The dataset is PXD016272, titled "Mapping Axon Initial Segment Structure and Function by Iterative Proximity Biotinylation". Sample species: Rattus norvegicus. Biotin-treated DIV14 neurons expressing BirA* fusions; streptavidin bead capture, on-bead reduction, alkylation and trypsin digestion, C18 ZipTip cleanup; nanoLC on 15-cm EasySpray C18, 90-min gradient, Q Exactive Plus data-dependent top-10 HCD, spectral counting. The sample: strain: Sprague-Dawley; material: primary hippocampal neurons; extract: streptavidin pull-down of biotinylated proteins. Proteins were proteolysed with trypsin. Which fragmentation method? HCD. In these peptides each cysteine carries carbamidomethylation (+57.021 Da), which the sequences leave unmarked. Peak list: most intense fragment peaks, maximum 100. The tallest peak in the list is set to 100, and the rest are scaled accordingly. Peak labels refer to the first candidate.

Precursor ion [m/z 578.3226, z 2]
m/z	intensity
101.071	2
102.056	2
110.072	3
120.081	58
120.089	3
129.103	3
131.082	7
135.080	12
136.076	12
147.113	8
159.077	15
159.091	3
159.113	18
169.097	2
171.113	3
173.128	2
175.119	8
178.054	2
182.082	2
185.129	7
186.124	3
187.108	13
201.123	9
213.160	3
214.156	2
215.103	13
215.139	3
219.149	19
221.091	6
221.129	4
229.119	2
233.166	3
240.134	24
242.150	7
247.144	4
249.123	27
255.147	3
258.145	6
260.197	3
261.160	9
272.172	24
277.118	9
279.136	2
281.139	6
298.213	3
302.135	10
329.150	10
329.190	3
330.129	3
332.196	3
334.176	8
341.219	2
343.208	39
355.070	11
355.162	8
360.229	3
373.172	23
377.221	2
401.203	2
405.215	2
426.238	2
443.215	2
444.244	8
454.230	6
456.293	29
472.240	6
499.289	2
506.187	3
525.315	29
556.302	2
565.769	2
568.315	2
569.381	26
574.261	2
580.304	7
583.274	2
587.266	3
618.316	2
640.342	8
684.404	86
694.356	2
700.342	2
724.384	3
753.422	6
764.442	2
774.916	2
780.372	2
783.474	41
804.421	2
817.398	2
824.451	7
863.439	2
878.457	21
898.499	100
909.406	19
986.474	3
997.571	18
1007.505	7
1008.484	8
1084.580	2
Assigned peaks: 131.082 a2 | 159.077 b2 | 159.113 int(SV-CO) | 169.097 int(AP) | 175.119 y1 | 185.129 int(LA) | 187.108 int(SV) | 201.123 int(DL-CO) | 215.103 int(VD) | 229.119 int(DL) | 240.134 b3-H2O | 255.147 y2-NH3 | 258.145 b3 | 272.172 y2 | 298.213 int(LLA) | 302.135 int(SVD) | 330.129 int(DVD) | 343.208 y3 | 355.162 b4-H2O | 373.172 b4 | 401.203 int(SVDV) | 443.215 int(DVDL) | 444.244 a5 | 454.230 b5-H2O | 456.293 y4 | 472.240 b5 | 499.289 y9(2+) | 569.381 y5 | 587.266 b6 | 684.404 y6 | 783.474 y7 | 898.499 y8 | 997.571 y9
Best hit: ASVDVDLLAPR [secure, 99%]
Mods: none | Molecular formula: C50H86N14O17 | Theoretical neutral mass: 1154.6295 Da | Precursor error: +1.0 ppm | Bonds covered: 9 of 10 | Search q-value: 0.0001 | Measured neutral mass: 1154.631 Da | Order not shown by the fragments: A1-S2